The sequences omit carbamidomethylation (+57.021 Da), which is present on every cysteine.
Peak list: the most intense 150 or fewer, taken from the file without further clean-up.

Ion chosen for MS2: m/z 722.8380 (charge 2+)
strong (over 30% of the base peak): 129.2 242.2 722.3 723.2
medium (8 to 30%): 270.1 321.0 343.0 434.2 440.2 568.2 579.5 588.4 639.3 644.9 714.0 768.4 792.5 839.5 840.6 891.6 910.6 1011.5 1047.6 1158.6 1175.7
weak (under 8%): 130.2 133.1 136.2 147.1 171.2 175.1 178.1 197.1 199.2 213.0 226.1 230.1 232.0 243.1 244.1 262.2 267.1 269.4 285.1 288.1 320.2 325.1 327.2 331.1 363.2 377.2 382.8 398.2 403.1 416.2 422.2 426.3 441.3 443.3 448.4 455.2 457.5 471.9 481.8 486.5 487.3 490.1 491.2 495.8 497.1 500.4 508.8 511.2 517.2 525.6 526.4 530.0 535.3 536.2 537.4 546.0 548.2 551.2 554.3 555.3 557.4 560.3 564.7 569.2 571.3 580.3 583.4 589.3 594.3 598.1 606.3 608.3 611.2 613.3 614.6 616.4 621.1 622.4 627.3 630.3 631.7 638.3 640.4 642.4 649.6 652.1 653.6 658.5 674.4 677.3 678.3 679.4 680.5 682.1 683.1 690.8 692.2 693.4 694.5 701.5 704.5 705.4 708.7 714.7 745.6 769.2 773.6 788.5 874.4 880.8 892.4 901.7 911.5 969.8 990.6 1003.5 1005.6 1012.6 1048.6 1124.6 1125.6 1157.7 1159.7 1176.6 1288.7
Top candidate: CCLTAAEAGAPPAR, firm
Matched intensity: 27%; Cleavages seen: 11 of 13; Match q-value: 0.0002; Observed mass: 1443.661 Da; Order not fixed by the main ion series: P12-A13
Interpreted peaks: 133.1 a1+, 175.1 y1+, 321.0 b2+, 343.0 y3+, 416.2 b3-H2O+, 422.2 y4-H2O+, 434.2 b3+, 440.2 y4+, 441.3 y4+ M+1, 511.2 y5+, 517.2 b4-H2O+, 535.3 b4+, 568.2 y6+, 569.2 y6+ M+1, 588.4 b5-H2O+, 589.3 b5-H2O+ M+1, 606.3 b5+, 622.4 y7-NH3+, 639.3 y7+, 640.4 y7+ M+1, 677.3 b6+, 714.0 prec-H2O++, 768.4 y8+, 769.2 y8+ M+1, 839.5 y9+, 840.6 y9+ M+1, 910.6 y10+, 911.5 y10+ M+1, 1011.5 y11+, 1012.6 y11+ M+1, 1124.6 y12+, 1125.6 y12+ M+1

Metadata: Sample organism: Methylorubrum extorquens PA1. The sample: strain: PA1; material: bacterial cells. Digested with trypsin. Fragment spectra were generated by HCD and measured on Orbitrap Fusion. Expect fragment mass errors of up to 0.5 m/z.